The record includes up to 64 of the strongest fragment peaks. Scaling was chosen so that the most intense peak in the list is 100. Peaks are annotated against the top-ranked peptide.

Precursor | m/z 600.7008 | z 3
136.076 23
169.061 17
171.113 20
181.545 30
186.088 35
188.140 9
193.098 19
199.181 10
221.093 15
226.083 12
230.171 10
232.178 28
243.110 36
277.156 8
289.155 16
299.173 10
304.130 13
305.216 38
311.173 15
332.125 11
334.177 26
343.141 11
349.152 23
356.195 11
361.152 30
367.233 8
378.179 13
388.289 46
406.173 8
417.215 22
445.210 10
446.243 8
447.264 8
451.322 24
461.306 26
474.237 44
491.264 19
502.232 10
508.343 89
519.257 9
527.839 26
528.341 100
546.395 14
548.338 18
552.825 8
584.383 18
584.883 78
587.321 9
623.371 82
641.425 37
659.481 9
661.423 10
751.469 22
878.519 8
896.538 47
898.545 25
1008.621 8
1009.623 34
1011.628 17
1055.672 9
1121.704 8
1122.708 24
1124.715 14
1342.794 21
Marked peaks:
m/z 451.322: y1
m/z 508.343: y2
m/z 623.371: y3
m/z 1055.672: y4
m/z 528.341: y4 2+
m/z 584.883: y5 2+
m/z 641.425: y6 2+
m/z 751.469: y8 2+
m/z 171.113: b2
m/z 299.173: b3
m/z 356.195: b4
m/z 519.257: b5
m/z 502.232: b5-NH3
m/z 491.264: a5
m/z 243.110: GQG internal
m/z 334.177: GYL internal
m/z 349.152: QGY internal
m/z 406.173: GQGY internal
m/z 447.264: GYLI internal
m/z 659.481: LIK(tmtpro) internal
m/z 661.423: IK(tmtpro)D internal
m/z 136.076: Imm-Y
m/z 305.216: whole tag
First choice: IGQGYLIK(tmtpro)DGK(tmtpro)
ID confidence: 99%
Also possible: -
Monoisotopic mass: 1799.0802 Da; Bond coverage: 9 of 10; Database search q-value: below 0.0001; From protein: Large ribosomal subunit protein uL3 (Rpl3, P27659); Position in protein: 287-297; Protein's organism: Mus musculus; Observed mass: 1799.081 Da

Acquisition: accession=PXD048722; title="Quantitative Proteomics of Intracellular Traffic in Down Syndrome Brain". Source species: Mus musculus. Sample conditions: strain: Ts65Dn x B6C3F1 offspring; material: cerebral cortex synaptic fraction; extract: Triton-insoluble synaptic fraction. Protein cleavage by trypsin. MS/MS acquired on Orbitrap Fusion.